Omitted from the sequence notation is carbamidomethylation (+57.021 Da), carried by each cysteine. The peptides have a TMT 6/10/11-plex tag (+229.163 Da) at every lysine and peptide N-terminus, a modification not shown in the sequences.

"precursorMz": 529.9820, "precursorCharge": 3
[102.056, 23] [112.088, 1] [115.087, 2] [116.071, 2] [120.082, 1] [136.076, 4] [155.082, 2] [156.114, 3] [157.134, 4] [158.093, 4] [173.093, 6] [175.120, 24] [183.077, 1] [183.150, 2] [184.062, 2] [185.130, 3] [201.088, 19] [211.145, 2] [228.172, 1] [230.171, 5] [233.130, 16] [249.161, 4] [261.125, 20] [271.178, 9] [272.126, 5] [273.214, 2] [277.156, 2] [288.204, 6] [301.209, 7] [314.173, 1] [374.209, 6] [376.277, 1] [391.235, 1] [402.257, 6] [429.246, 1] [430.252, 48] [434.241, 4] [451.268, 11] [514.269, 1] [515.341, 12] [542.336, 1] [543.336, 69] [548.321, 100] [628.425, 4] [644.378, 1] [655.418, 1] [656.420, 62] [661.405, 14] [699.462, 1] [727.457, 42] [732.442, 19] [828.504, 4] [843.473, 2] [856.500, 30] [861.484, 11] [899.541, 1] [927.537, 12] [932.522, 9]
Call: AEILAEALPYIR - 99%
Error: +0.4 ppm | Intensity explained: 97% | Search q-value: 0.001 | Protein: Acetylglutamate kinase (argB, Q0KF61) | Residues: 22-33 | Protein's organism: Cupriavidus necator | Stretches of unproven order: none
Ions assigned: {"102.056": "immonium E", "112.088": "immonium R-NH3", "136.076": "immonium Y", "157.134": "internal LA-CO", "158.093": "y1-NH3", "173.093": "internal AE-CO", "175.120": "y1", "183.077": "internal AE-H2O", "183.150": "internal LP-CO", "185.130": "internal LA", "201.088": "internal AE", "211.145": "internal LP", "230.171": "cleaved tag", "233.130": "internal PY-CO", "249.161": "internal YI-CO", "261.125": "internal PY", "271.178": "y2-NH3", "272.126": "internal AEA", "273.214": "a1", "277.156": "internal YI", "288.204": "y2", "301.209": "b1", "314.173": "internal LAE", "374.209": "internal LPY", "402.257": "a2", "430.252": "b2", "434.241": "y3-NH3", "451.268": "y3", "515.341": "a3", "543.336": "b3", "548.321": "y4", "628.425": "a4", "656.420": "b4", "661.405": "y5", "699.462": "a5", "727.457": "b5", "732.442": "y6", "828.504": "a6", "843.473": "y7-H2O", "856.500": "b6", "861.484": "y7", "899.541": "a7", "927.537": "b7", "932.522": "y8"}

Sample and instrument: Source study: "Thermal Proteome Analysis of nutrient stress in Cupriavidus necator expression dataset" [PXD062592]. The origin of the sample is Cupriavidus necator H16. Experimental condition: strain: H16; material: cells. Protease for the digest: trypsin. Instrument of acquisition: Q Exactive. Peaks come from MaxQuant's processed lists, in which most multiply charged fragments are given as 1+.